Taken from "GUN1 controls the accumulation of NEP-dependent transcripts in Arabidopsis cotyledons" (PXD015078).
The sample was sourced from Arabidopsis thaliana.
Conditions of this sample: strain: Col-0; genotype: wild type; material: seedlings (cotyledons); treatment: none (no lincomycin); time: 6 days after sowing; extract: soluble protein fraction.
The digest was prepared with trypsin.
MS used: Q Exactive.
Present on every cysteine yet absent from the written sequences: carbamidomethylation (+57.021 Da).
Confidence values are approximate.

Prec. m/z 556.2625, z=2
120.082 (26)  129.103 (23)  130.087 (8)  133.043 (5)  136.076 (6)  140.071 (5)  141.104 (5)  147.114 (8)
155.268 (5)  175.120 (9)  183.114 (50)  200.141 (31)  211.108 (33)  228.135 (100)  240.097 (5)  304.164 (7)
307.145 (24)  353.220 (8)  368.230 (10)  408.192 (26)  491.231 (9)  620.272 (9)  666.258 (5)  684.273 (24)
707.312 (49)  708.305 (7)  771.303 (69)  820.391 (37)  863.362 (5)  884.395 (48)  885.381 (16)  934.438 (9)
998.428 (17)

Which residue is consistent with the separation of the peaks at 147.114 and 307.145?
Measured gap 160.031 versus residue mass 160.031: a match to cysteine (C) with carbamidomethylation.

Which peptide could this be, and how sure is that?
* LNLSEM(ox)TCK, very high

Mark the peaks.
y1-H2O at 129.103, y1-NH3 at 130.087, immonium C(cam) at 133.043, y1 at 147.114, a2 at 200.141, b2-NH3 at 211.108, b2 at 228.135, y2 at 307.145, y3 at 408.192, y4-CH4SO at 491.231, y5-CH4SO at 620.272, y5-H2O at 666.258, y5 at 684.273, y6 at 771.303, y7-CH4SO at 820.391, y7 at 884.395, y8-CH4SO at 934.438, y8 at 998.428

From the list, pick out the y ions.
y1, y2, y3, y5, y6, y7 and y8.

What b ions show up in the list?
b2.

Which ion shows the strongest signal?
The ion b2 gives the peak at m/z 228.135; it corresponds to the first 2 residues (LN), charge 1+.

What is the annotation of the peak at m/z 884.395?
At m/z 884.395 the ion is y7, which denotes the last 7 residues (LSEMTCK), charge 1+.